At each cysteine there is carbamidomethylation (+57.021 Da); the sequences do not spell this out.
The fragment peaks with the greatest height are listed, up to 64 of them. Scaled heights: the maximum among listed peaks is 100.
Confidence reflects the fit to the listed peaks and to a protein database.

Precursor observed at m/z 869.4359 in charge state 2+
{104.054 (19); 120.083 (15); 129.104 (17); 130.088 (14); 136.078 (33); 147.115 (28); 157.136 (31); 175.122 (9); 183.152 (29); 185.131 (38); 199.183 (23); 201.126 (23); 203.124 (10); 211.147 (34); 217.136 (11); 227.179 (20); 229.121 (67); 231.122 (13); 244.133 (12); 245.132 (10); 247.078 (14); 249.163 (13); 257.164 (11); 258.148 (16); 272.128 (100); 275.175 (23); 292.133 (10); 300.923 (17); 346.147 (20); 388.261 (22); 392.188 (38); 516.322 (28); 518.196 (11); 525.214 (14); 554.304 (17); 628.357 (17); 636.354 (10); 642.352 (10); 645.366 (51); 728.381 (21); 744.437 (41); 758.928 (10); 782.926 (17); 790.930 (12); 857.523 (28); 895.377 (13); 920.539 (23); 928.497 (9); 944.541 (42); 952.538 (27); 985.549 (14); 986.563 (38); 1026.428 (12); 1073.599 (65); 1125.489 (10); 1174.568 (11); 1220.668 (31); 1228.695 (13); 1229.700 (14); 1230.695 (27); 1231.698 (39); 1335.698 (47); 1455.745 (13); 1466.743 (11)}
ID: GDVMDFSELVEQIQK
Estimated confidence: high, 99%
Could also be: n/a
Modifications: none | Calculated monoisotopic mass: 1736.8291 Da | Cleavages seen: 12 of 14 | Neutral mass: 1736.857 Da
Fragment annotation: immonium M 104.054; immonium F 120.083; y(1)-H2O 129.104; y(1)-NH3 130.088; y(1) 147.115; internal VE-CO 201.126; internal VE 229.121; a(3) 244.133; internal MD 247.078; y(2)-H2O 257.164; y(2)-NH3 258.148; b(3) 272.128; y(2) 275.175; internal DVM 346.147; y(3) 388.261; y(4) 516.322; b(5) 518.196; y(5) 645.366; y(6) 744.437; y(7) 857.523; y(8) 986.563; y(9) 1073.599; y(10) 1220.668; y(11) 1335.698; y(12) 1466.743

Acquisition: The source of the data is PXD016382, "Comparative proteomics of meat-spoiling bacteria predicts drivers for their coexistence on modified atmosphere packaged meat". Proteins were cut into peptides with trypsin. Fragmentation: HCD; instrument: Q Exactive HF-X.